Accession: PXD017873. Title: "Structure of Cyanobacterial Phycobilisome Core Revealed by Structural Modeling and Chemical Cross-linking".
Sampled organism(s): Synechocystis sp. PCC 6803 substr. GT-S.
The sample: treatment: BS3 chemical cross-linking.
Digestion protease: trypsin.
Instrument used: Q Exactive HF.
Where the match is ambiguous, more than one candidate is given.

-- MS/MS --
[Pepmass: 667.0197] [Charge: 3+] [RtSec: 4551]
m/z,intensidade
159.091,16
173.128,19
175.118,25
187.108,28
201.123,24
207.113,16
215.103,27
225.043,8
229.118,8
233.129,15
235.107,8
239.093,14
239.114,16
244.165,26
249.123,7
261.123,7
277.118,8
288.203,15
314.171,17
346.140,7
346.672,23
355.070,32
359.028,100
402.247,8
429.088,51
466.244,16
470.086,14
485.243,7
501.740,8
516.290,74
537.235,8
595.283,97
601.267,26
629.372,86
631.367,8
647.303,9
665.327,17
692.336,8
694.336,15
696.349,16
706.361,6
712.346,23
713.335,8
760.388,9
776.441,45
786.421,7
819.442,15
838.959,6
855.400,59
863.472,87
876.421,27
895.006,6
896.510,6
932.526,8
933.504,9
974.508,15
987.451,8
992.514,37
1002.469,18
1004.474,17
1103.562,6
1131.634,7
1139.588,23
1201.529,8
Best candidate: DVVLQIVEVQDMSDALPK, probability 0.90
Chemical formula: C87H147N21O30S | Bond coverage: 6 of 17 | Organism: Synechocystis sp. | Precursor neutral mass: 1998.037 Da | Order taken from the database: D1-V2, L4-E8, D11-L16, P17-K18
Ion assignments:
m/z 187.108: a2
m/z 876.421: y8
m/z 215.103: b2
m/z 244.165: y2
m/z 1004.474: y9
m/z 314.171: b3
m/z 933.504: y17-H2O(2+)
m/z 987.451: y9-NH3
m/z 896.510: b8